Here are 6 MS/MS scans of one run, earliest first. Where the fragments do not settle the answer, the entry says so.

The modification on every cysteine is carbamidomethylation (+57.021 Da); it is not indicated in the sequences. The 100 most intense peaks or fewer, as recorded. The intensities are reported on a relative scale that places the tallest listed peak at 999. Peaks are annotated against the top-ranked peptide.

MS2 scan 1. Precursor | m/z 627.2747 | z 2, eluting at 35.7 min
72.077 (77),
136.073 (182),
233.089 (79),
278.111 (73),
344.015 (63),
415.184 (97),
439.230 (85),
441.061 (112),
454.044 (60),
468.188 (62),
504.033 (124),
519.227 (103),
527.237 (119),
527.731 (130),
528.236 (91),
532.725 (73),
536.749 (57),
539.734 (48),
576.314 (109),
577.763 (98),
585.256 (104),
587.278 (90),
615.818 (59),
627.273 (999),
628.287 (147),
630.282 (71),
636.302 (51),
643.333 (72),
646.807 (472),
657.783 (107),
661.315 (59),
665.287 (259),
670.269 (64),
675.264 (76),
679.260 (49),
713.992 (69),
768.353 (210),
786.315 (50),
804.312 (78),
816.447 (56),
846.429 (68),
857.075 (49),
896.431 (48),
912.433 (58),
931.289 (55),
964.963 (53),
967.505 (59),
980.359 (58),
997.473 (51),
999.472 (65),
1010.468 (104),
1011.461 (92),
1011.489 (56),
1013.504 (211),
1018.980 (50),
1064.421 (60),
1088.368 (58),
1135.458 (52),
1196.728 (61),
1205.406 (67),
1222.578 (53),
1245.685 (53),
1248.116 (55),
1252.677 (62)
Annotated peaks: 439.23 -> y3 +YTR | 768.35 -> y6 +VDD | 1010.47 -> y8 +NQ | 585.26 -> b5 | 468.19 -> b4-H2O | 627.27 -> precursor++ | 136.07 -> Y immonium
Possible sequences:
#1 ENNQVDDYTR (90%)
Calculated monoisotopic mass: 1252.5320 Da
Backbone bonds with an ion: 4 of 9
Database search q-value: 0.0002
Order not shown by the fragments: E1-N2, N3-Q4, Y8-R10

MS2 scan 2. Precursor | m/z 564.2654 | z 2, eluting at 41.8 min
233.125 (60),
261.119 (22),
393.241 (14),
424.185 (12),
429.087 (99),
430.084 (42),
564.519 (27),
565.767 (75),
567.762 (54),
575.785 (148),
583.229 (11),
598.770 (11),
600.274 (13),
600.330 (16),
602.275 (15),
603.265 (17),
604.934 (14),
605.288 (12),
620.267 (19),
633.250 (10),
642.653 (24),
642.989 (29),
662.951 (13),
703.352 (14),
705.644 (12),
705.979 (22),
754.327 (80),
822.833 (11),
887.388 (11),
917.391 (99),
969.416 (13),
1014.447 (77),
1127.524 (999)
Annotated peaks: 754.33 -> y6 | 917.39 -> y7 +Y | 1014.45 -> y8 +P | 1127.52 -> precursor
Possible sequences:
#1 IPYYGEEEK (90%)
Calculated monoisotopic mass: 1126.5183 Da
Backbone bonds with an ion: 3 of 8
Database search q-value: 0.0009
Order not shown by the fragments: Y4-K9

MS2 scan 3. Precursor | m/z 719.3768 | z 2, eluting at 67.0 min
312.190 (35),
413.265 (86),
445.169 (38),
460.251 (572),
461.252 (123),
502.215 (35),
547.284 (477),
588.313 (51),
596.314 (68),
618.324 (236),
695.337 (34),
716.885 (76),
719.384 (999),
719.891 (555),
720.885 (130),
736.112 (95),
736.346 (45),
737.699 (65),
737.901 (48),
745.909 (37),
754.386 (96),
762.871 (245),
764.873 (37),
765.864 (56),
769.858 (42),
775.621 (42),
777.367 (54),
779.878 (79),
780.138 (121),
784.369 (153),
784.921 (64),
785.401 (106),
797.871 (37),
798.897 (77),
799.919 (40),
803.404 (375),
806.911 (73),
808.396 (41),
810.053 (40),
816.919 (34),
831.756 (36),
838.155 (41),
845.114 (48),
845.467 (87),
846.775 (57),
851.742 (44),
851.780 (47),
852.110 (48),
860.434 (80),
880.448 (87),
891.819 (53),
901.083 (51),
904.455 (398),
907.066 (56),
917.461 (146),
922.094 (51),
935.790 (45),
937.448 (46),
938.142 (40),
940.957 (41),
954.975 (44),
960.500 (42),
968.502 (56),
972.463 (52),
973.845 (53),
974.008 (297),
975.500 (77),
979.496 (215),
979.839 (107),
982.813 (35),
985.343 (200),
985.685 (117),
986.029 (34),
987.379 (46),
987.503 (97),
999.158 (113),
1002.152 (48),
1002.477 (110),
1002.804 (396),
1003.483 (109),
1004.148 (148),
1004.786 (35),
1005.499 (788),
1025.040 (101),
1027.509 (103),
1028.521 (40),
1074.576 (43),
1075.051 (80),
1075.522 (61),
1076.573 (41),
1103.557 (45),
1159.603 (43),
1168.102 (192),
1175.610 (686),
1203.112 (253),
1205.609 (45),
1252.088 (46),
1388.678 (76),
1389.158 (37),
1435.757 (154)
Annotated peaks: 880.45 -> y8 | 1027.51 -> y9 +F | 312.19 -> b3 +TPL | 719.38 -> precursor++ | 719.89 -> precursor++ isotope | 1028.52 -> y9 isotope
Possible sequences:
#1 TPLVFGLGETEFK (90%)
Calculated monoisotopic mass: 1436.7551 Da
Backbone bonds with an ion: 3 of 12
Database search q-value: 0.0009
Order not shown by the fragments: T1-L3, G6-K13

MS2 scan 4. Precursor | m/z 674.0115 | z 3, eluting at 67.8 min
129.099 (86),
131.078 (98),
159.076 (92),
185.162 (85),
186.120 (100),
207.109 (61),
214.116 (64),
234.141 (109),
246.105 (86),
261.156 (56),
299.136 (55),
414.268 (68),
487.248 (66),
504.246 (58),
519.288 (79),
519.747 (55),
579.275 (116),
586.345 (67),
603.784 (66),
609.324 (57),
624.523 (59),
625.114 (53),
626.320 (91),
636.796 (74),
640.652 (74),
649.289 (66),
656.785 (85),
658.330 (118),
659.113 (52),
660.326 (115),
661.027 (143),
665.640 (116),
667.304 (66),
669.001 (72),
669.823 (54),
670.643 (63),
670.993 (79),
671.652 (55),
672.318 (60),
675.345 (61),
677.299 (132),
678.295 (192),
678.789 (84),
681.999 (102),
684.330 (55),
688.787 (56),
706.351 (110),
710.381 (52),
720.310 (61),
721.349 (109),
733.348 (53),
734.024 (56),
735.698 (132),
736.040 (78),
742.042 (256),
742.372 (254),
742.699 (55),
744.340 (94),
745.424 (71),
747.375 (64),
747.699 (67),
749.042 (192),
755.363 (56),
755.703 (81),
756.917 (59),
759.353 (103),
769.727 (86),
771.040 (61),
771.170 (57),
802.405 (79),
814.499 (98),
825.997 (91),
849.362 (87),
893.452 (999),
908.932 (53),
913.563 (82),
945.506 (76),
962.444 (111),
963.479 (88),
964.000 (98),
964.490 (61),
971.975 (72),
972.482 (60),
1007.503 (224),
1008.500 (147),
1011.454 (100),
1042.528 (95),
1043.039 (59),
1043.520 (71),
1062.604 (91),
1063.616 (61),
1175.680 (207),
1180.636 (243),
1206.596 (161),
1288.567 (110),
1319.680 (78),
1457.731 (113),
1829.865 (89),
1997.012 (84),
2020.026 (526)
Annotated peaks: 504.25 -> y4 | 720.31 -> y6 +TD | 849.36 -> y7 +E | 962.44 -> y8 +I | 945.51 -> b9 | 660.33 -> y11-H2O++ | 185.16 -> a2 | 2020.03 -> precursor
Possible sequences:
#1 LVGVDQAVYIIETDNQDK (90%)
Calculated monoisotopic mass: 2019.0161 Da
Backbone bonds with an ion: 5 of 17
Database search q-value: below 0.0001
Order not shown by the fragments: L1-Y9, T13-D14, N15-K18

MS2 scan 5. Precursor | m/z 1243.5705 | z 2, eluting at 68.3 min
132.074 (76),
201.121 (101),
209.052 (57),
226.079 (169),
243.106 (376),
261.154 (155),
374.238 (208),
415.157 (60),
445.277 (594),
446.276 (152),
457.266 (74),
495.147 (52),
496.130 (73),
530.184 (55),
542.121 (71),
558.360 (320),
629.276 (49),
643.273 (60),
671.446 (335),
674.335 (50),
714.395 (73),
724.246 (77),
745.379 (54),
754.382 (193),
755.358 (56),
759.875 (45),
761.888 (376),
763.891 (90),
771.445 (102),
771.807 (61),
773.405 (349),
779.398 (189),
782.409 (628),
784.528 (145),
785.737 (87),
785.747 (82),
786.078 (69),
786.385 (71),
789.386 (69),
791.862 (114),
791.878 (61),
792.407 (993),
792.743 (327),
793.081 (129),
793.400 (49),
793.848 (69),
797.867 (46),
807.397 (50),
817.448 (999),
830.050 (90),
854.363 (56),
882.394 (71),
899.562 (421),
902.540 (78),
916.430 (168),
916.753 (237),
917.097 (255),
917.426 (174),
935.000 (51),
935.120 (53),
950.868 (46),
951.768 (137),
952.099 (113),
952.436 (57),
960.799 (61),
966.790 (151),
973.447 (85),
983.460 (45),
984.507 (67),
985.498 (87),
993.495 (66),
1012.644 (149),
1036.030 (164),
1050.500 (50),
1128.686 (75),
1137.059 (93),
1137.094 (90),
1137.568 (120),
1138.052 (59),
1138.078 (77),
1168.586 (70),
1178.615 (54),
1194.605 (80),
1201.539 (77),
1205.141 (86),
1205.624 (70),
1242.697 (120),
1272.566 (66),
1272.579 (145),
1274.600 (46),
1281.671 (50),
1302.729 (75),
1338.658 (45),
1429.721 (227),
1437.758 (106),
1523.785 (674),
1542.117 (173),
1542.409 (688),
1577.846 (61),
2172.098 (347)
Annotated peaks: 745.38 -> y7
Possible sequences:
#1 GLDIVNYPYDEETMTIDVDGAR (60%)

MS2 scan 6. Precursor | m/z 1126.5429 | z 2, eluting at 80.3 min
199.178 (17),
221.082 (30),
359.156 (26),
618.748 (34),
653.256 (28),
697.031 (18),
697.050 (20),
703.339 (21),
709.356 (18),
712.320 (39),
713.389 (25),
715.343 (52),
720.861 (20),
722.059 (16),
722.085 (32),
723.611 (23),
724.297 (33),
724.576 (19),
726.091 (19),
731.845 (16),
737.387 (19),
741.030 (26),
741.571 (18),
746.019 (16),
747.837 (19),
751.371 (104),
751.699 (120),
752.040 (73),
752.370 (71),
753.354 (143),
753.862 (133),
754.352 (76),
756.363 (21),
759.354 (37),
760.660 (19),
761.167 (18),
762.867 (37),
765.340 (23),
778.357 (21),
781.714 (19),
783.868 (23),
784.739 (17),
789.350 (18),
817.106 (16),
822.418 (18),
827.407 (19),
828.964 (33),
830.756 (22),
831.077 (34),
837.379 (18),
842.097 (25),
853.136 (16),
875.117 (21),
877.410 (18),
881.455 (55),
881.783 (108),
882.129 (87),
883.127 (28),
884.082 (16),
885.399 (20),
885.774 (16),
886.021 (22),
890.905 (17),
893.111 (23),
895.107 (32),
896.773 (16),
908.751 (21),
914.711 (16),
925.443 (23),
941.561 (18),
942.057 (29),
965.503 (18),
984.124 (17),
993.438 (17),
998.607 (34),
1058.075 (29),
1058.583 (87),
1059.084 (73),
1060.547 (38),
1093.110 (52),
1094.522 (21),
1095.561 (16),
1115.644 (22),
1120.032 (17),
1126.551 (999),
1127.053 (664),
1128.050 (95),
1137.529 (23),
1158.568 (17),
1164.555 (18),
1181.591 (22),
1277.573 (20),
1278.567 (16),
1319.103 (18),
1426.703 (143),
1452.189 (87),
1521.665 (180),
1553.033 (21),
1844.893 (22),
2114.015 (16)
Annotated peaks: 737.39 -> y6 | 965.50 -> y8 +DI | 1094.52 -> y9 +E | 1158.57 -> b10 | 1126.55 -> precursor++ | 1127.05 -> precursor++ isotope
Possible sequences:
#1 ETDELTVEQIEDIENSFLK (60%)

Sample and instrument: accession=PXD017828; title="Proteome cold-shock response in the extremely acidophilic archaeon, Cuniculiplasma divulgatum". The sample analysed here came from Cuniculiplasma divulgatum. Sample details: strain: S5 (JCM 30642T); material: cells; medium: modified DSMZ medium 88. enzyme=trypsin.